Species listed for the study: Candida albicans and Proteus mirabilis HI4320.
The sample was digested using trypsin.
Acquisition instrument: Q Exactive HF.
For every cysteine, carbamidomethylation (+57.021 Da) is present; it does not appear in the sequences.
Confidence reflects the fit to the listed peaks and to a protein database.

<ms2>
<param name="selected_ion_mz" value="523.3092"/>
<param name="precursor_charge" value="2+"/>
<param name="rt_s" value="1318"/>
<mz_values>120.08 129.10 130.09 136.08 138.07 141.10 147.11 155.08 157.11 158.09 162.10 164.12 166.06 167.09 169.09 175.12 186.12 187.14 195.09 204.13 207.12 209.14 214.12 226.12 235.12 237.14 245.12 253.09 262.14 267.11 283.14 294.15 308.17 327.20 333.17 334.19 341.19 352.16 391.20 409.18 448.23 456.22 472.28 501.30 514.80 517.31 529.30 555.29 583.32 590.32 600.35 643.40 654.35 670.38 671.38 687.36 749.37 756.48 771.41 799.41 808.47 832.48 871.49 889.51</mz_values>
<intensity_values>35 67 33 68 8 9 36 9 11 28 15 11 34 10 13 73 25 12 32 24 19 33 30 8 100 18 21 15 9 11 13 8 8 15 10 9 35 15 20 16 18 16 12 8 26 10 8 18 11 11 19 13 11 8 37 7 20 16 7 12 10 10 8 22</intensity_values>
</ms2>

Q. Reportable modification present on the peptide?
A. Negative.

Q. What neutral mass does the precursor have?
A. With 1.00728 as the proton mass, (m/z − 1.00728) × 2 = 1044.604 Da.

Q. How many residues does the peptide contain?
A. Length: 10 residues.

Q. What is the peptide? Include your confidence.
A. RGTTLAAISR
Match probability: 0.99
Not ruled out: n/a

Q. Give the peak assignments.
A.
y1-H2O+ 157.11
y1-NH3+ 158.09
y1+ 175.12
y2-NH3+ 245.12
precursor-NH3++ 514.80
y5+ 517.31
b5+ 529.30
b6-NH3+ 583.32
b6+ 600.35
b7-NH3+ 654.35
b7+ 671.38
y8+ 832.48
b9+ 871.49
y9+ 889.51

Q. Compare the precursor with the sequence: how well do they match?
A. Calculated m/z 523.3093 implies an error of -0.1 ppm.

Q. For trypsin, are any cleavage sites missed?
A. Yes: after R1 (1 in all).

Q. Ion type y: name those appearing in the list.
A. y1, y5, y8 and y9.